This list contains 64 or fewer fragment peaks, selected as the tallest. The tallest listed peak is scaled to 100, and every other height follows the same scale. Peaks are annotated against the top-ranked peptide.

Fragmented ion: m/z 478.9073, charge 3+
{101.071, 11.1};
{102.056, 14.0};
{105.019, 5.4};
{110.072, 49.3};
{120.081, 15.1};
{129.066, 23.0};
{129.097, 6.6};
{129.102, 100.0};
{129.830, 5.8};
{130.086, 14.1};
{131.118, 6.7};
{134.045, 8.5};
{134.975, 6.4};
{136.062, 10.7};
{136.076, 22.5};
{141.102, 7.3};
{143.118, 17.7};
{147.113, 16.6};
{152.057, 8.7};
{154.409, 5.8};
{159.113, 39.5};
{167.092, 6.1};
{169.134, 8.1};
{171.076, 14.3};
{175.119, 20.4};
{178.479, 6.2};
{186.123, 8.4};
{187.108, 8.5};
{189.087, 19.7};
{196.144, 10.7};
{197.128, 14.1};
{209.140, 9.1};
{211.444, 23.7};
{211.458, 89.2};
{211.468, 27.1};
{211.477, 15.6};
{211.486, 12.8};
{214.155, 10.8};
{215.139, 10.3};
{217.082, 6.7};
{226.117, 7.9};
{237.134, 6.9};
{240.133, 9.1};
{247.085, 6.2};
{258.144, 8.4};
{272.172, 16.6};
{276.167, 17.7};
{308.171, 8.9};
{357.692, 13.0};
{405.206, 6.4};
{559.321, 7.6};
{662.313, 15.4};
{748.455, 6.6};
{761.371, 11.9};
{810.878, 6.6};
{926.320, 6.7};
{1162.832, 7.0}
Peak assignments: {"y_1": 175.12, "y_2": 276.17, "y_3": 405.21, "y_5": 662.31, "y_6": 761.37, "b_2": 217.08, "a_2": 189.09, "Imm-Q": 101.07, "Imm-E": 102.06}
First choice: TDSEKLVQEETR - good, 90%
Formula: C58H99N17O25
Intensity explained: 14%
Bonds covered: 6 of 11
Neutral mass: 1433.700 Da
Residues the ladder does not order: T1-D2, S3-L6, Q8-E9

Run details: Sample origin: Macrostomum lignano. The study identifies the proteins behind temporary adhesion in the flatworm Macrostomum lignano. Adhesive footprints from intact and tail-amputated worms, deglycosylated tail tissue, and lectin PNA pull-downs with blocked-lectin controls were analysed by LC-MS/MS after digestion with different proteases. Sample details: strain: DV1. Digestion of the proteins employed trypsin. Tandem mass spectra were obtained on Q Exactive by means of HCD fragmentation.